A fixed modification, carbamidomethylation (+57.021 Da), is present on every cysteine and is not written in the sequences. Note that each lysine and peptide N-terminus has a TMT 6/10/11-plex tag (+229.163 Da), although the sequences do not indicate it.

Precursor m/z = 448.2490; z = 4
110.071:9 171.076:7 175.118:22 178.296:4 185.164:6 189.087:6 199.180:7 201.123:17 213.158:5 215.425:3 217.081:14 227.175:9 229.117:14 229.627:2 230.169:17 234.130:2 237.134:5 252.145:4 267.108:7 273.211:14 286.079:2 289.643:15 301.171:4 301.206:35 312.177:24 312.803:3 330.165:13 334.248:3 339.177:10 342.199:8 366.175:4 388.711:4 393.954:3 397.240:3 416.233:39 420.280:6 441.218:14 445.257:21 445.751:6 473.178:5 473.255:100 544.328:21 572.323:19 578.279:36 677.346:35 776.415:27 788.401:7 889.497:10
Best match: AN[Deamidated]GVTDLLVVHEHR, 99%
PTMs: deamidation on N2 | Molecular formula: C75[13C]4H129N22[15N]O24 | Theoretical neutral mass: 1788.9685 Da | Matched intensity: 91% | Cleavages seen: 12 of 13 | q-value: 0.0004
Marked peaks:
- y1, 175.118
- y2, 312.177
- y3, 441.218
- y4, 578.279
- y4^2+, 289.643
- y5, 677.346
- y5^2+, 339.177
- y6, 776.415
- y6^2+, 388.711
- y7, 889.497
- y7^2+, 445.257
- b1, 301.206
- b2, 416.233
- b3, 473.255
- b4, 572.323
- b6, 788.401
- a1, 273.211
- a4, 544.328
- int(LV-CO), 185.164
- int(TD-CO), 189.087
- int(LL-CO), 199.180
- int(VT), 201.123
- int(LV), 213.158
- int(TD), 217.081
- int(LL), 227.175
- int(DL), 229.117
- int(VH), 237.134
- int(HE), 267.108
- int(TDL), 330.165
- int(DLL), 342.199
- int(VHE), 366.175
- H immonium, 110.071
- cleaved tag, 230.169

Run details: Species in the dataset: Homo sapiens and Mus musculus. Experimental condition: method: TMT isobaric labelling, high pH reversed-phase fractionation, nanoLC-MS/MS DDA; fraction: fraction 10. Digested with trypsin. Frag. method: HCD.